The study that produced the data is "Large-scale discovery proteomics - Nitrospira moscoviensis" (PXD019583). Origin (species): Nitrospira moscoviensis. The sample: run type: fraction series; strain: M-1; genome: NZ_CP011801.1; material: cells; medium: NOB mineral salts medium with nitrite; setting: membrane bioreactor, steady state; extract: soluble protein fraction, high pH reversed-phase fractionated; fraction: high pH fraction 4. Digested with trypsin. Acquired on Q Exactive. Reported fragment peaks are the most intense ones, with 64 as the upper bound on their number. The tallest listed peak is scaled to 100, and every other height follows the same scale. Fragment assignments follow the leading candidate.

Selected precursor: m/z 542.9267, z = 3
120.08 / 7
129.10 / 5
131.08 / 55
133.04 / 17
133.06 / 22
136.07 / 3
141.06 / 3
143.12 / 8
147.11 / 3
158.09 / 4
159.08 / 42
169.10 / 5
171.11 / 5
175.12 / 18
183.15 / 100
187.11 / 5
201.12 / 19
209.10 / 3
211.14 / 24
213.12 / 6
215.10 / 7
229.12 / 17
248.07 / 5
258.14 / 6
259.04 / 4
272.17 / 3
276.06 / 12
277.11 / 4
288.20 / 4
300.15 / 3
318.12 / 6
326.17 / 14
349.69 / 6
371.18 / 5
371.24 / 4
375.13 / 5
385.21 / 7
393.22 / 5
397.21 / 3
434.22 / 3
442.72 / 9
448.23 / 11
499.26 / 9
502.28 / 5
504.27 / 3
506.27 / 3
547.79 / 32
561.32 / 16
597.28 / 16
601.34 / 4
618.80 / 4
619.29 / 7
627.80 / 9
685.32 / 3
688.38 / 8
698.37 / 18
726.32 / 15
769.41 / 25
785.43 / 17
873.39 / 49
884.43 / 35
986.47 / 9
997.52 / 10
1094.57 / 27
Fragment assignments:
mz,ion
175.12,y1
288.20,y2
448.23,y3
561.32,y4
698.37,y5
349.69,y5^2
769.41,y6
385.21,y6^2
884.43,y7
442.72,y7^2
997.52,y8
499.26,y8^2
1094.57,y9
547.79,y9^2
627.80,y10^2
685.32,y11^2
159.08,b2
258.14,b3
158.09,y1-NH3
618.80,y10-H2O^2
619.29,y10-NH3^2
141.06,b2-H2O
131.08,a2
143.12,int AV-CO
171.11,int AV
183.15,int PI-CO
187.11,int VD-CO
201.12,int ID-CO
209.10,int AH
211.14,int PI
215.10,int VD
229.12,int ID
248.07,int DC[+57.0215]-CO
276.06,int DC[+57.0215]
300.15,int IDA
326.17,int PID
371.18,int C[+57.0215]PI
375.13,int VDC[+57.0215]
397.21,int PIDA
133.04,immonium C(cam)
Candidate: SAVDC[+57.0215]PIDAHLC[+57.0215]LR, probability 0.99
Modified residues: carbamidomethylation on C5 and carbamidomethylation on C12
Elemental formula: C67H111N21O22S2
Monoisotopic mass: 1625.7654 Da
Precursor error: -4.4 ppm
Share of listed intensity explained: 75%
Bonds covered: 12 of 13
Protein: PilZ domain-containing protein (NITMOv2_1315, A0A0K2G9W6)
Residues: 40-53
Residues whose order the peaks leave open: S1-A2